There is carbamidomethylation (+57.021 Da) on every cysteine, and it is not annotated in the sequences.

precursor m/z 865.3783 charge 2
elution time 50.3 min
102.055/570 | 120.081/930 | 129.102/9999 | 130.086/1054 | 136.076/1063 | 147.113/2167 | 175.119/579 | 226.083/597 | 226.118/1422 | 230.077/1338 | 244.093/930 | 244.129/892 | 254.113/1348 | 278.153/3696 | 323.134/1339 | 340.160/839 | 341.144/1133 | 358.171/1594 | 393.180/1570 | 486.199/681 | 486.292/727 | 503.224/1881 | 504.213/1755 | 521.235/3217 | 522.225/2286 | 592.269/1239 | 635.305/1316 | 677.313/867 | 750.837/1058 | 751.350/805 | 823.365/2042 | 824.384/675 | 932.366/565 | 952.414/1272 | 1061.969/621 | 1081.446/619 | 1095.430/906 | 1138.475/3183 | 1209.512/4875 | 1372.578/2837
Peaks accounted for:
102.055: immonium E
129.102: y1-H2O+
130.086: y1-NH3+
136.076: immonium Y
147.113: y1+
230.077: b2+
244.129: internal-DK
278.153: y2+
340.160: b3-H2O+
341.144: b3-NH3+
358.171: b3+
393.180: y3+
503.224: b4-H2O+
504.213: b4-NH3+
521.235: b4+
522.225: y4+
592.269: b5+
635.305: y5+
750.837: y13++
823.365: y7+
952.414: y8+
1081.446: y9+
1095.430: b10+
1138.475: y10+
1209.512: y11+
1372.578: y12+
Potential peptides:
#1 NDKYAGEEGMIEDMK (confidence 99%)
PTMs: none | Calculated monoisotopic mass: 1728.7335 Da | Mass error: +4.9 ppm | Explained intensity: 82% | Protein's organism: Homo sapiens | Precursor neutral mass: 1728.742 Da | Order not fixed by the main ion series: N1-D2, G9-M10

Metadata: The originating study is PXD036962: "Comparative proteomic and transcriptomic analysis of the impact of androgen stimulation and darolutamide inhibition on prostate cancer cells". Species sampled: Homo sapiens. Experimental condition: strain: VCaP; material: prostate cancer cell line. The sample was digested using trypsin. Acquired on Q Exactive Plus with HCD.